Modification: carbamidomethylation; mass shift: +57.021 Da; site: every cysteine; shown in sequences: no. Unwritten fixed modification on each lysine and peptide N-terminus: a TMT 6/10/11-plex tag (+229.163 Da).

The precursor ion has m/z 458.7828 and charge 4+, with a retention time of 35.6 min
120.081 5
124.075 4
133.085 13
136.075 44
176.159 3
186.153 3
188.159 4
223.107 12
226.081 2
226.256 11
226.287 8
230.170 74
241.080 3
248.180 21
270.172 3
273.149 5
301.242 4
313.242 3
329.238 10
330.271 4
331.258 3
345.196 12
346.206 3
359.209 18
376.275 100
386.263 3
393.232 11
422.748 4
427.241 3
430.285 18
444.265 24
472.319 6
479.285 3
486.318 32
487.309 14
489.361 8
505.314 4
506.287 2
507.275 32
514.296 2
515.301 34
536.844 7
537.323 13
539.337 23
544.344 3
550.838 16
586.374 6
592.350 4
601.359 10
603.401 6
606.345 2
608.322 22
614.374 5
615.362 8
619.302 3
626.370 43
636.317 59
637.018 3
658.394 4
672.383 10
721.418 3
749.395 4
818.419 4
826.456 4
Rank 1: VDAVKEENLK
Chance of being right: 99%
Alternatives: n/a
Modified residues: only the fixed ones | Elemental formula: C73[13C]12H145N16[15N]3O24 | Calculated monoisotopic mass: 1831.1023 Da | Mass error: -0.1 ppm | Share of listed intensity explained: 43% | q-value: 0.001 | Order not fixed by the main ion series: none
Peak assignments: 230.170 -> tag ion | 301.242 -> a1 | 329.238 -> b1 | 376.275 -> y1 | 444.265 -> b2 | 486.318 -> b5++ | 487.309 -> a3 | 489.361 -> y2 | 515.301 -> b3 | 550.838 -> b6++ | 586.374 -> y3-NH3 | 601.359 -> y6-NH3++ | 603.401 -> y3 | 614.374 -> b4 | 615.362 -> b7++ | 672.383 -> b8++

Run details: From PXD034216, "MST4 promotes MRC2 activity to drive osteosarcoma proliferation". The biological material was derived from Homo sapiens. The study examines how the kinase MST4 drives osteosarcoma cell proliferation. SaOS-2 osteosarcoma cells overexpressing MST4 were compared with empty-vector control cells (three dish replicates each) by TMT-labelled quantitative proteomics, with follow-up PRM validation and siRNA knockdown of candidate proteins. Sample details: strain: SaOS-2; material: osteosarcoma cells; tmt mix: MST4 overexpression and empty vector control, three replicates each. Enzyme used for proteolysis: trypsin. These are HCD spectra acquired on Orbitrap Fusion.